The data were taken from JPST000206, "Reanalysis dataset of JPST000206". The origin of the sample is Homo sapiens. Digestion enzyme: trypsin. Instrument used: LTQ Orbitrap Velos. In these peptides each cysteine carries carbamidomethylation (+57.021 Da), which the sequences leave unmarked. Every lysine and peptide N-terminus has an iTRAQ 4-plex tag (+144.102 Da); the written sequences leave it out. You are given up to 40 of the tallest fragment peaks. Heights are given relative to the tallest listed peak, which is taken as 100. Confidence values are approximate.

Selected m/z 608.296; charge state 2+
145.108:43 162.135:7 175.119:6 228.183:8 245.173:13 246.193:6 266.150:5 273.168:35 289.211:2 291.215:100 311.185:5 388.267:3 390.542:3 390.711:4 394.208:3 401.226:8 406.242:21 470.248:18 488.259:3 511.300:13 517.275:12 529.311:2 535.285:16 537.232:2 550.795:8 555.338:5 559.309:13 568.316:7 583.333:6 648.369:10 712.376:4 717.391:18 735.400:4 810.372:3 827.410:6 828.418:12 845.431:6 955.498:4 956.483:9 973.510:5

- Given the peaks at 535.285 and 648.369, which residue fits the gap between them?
  Spacing 113.084 -> leucine or isoleucine (L/I), residue mass 113.084.

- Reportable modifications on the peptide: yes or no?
  The answer is yes: phosphorylation on S3.

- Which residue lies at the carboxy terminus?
  The residue is lysine (K).

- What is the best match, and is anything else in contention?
  QQS[+79.9663]IEDK, confident, 99%

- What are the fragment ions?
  [(291.215, "y1"), (145.108, "intact tag"), (273.168, "b1"), (406.242, "y2"), (470.248, "b3-H3PO4"), (717.391, "y5-H3PO4"), (535.285, "y3"), (245.173, "a1"), (559.309, "prec-H3PO4 2+"), (517.275, "y3-H2O"), (648.369, "y4"), (401.226, "b2"), (827.410, "b6-H3PO4"), (583.333, "b4-H3PO4"), (712.376, "b5-H3PO4")]

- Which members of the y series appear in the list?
  y1, y2, y3 and y4.

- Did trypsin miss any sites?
  Zero.

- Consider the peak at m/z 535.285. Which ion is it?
  Assignment for m/z 535.285: y3, i.e. the last 3 residues (EDK), charge 1+.